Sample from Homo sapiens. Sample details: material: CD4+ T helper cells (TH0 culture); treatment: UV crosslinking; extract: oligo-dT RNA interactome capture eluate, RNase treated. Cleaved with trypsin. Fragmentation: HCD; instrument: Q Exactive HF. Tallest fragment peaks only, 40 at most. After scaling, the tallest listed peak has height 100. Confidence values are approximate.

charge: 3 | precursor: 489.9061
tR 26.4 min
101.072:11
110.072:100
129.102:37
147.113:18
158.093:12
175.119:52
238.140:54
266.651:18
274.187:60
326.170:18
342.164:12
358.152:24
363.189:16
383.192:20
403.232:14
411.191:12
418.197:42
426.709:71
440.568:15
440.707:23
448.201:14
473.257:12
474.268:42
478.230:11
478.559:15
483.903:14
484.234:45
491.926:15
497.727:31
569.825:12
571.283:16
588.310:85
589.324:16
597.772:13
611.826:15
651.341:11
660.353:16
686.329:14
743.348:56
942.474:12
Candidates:
- [Carbamidomethyl]-YHTINGHNAEVR (confidence 60%)
- YH[Carbamidomethyl]TINGHNAEVR (confidence 10%)
Same sequence; the site is what is uncertain.
Peaks accounted for (top candidate):
y1	175.119
y2	274.187
y3	403.232
y4	474.268
y5	588.310
y6^2	363.189
b2	358.152
b5	686.329
b6	743.348
b7^2	440.707
b8^2	497.727
b10^2	597.772
y1-NH3	158.093
y5-NH3	571.283
precursor-H2O^3	483.903
precursor-NH3^3	484.234
H immonium	110.072